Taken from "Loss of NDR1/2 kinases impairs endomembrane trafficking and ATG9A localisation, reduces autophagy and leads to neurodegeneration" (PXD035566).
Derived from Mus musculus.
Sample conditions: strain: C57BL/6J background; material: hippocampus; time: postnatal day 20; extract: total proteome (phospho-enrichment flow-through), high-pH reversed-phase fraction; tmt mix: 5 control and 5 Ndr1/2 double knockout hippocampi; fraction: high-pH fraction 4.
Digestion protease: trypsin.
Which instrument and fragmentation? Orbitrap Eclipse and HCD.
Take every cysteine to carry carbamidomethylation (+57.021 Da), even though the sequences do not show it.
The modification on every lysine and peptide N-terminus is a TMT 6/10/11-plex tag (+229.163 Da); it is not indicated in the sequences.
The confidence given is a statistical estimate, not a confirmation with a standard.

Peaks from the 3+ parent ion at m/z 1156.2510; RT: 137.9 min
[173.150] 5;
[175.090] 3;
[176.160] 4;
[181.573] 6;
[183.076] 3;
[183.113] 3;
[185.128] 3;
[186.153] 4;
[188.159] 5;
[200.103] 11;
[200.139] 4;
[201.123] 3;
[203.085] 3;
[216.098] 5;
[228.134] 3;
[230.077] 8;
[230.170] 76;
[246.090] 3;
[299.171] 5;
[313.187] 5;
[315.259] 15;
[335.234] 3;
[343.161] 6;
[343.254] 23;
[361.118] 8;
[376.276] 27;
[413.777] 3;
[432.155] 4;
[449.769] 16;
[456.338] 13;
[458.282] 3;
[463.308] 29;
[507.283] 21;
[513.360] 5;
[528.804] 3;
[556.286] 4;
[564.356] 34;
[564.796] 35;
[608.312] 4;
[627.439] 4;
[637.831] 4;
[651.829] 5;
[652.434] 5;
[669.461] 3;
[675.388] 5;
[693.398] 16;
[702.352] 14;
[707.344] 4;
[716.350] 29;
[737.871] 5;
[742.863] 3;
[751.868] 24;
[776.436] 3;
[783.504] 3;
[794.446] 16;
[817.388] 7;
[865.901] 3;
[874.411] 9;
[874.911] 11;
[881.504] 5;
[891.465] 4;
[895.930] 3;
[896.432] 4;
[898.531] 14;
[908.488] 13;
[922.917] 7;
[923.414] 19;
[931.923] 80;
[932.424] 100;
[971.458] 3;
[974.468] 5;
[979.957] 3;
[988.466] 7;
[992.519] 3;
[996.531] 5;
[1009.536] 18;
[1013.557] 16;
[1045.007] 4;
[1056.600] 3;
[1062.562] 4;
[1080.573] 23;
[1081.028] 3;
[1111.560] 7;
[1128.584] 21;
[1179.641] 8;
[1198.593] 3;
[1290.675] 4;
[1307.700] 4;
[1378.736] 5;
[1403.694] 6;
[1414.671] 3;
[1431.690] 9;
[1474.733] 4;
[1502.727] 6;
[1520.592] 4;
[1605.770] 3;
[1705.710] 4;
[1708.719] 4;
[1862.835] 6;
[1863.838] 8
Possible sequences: {"ILGRNDDDSSEAMNDILAQVATNTETSK": "99%"}
Modifications: only the fixed ones
Molecular formula: C137[13C]8H242N38[15N]2O55S
Mass error: +0.4 ppm
Matched intensity: 90%
Bonds covered: 27 of 27
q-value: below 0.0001
Protein: AP-1 complex subunit gamma-1 (Ap1g1, P22892)
Location: 255-282
Neutral mass: 3465.731 Da
Residues whose order the peaks leave open: none
Matched peaks: 175.090: int AM-CO, 185.128: int LA, 200.103: int AQ, 200.139: int QV-CO, 203.085: int AM, 216.098: int TN, 228.134: int QV, 230.077: int ND, 230.170: cleaved tag, 246.090: int MN, 299.171: int AQV, 313.187: int LAQ, 315.259: a1, 335.234: b4(2+), 343.161: int NDI, 343.254: b1, 361.118: int MND, 376.276: y1, 432.155: int AMND, 449.769: b6(2+), 456.338: b2, 463.308: y2, 507.283: b7(2+), 513.360: b3, 556.286: b8-NH3(2+), 564.356: y3, 564.796: b8(2+), 608.312: b9(2+), 651.829: b10(2+), 652.434: b4-NH3, 669.461: b4, 675.388: y4-H2O, 693.398: y4, 707.344: b11-H2O(2+), 716.350: b11(2+), 742.863: b12-H2O(2+), 751.868: b12(2+), 776.436: y5-H2O, 783.504: b5, 794.446: y5, 817.388: b13(2+), 865.901: b14-NH3(2+), 874.411: b14(2+), 874.911: b14(2+) 13C, 881.504: b6-NH3, 891.465: y6-NH3, 898.531: b6, 908.488: y6, 922.917: b15-H2O(2+), 923.414: b15-NH3(2+), 931.923: b15(2+), 932.424: b15(2+) 13C, 979.957: b16-NH3(2+), 988.466: b16(2+), 992.519: y7-NH3, 996.531: b7-NH3, 1009.536: y7, 1013.557: b7, 1045.007: b17(2+), 1062.562: y8-H2O, 1080.573: y8, 1111.560: b8-NH3, 1128.584: b8, 1179.641: y9, 1198.593: b9-NH3, 1290.675: y10-NH3, 1307.700: y10, 1378.736: y11, 1403.694: a11, 1414.671: b11-NH3, 1431.690: b11, 1474.733: a12, 1502.727: b12, 1862.835: b15, 1863.838: b15 13C